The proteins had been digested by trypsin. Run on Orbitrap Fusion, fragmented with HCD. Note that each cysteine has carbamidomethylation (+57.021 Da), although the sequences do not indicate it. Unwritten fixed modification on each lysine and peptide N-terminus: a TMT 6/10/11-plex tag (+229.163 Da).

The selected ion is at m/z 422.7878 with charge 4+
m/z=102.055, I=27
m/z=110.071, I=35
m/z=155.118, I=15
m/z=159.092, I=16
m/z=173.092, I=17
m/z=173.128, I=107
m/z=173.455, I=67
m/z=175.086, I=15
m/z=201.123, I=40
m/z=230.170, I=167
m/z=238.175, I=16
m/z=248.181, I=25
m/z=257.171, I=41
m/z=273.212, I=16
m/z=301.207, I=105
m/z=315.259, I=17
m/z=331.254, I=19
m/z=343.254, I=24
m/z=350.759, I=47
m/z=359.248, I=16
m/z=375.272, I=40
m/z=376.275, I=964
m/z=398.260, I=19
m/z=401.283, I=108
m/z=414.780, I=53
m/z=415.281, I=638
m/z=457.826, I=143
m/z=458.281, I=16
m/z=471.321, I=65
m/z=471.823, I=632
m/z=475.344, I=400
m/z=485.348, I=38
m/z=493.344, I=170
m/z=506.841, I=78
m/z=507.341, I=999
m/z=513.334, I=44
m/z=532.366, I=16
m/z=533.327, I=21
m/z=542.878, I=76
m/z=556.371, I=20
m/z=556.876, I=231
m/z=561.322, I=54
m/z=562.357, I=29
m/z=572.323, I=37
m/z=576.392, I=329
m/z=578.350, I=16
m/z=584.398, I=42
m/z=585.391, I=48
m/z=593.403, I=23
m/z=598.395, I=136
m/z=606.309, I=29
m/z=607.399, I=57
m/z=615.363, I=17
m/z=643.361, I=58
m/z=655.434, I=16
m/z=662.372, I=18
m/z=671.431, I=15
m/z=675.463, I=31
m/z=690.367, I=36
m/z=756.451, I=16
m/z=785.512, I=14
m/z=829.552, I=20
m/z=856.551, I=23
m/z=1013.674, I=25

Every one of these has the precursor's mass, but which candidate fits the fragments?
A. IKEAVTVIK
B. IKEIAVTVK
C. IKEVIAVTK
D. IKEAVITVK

B
Matched b and y ions stand at 5 for A, 14 for B, 7 for C and 10 for D.

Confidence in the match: near certain
Interpreted peaks:
immonium E: 102.055
internal VT-CO: 173.128
internal VT: 201.123
intact tag: 230.170
y2++: 238.175
a1: 315.259
b1: 343.254
b2++: 350.759
y1-NH3: 359.248
y1: 376.275
b3++: 415.281
b4++: 471.823
y2: 475.344
b5++: 507.341
b6++: 556.876
y3: 576.392
b7-H2O++: 598.395
b7++: 607.399
internal KEIA: 671.431
y4: 675.463
b3: 829.552
b5: 1013.674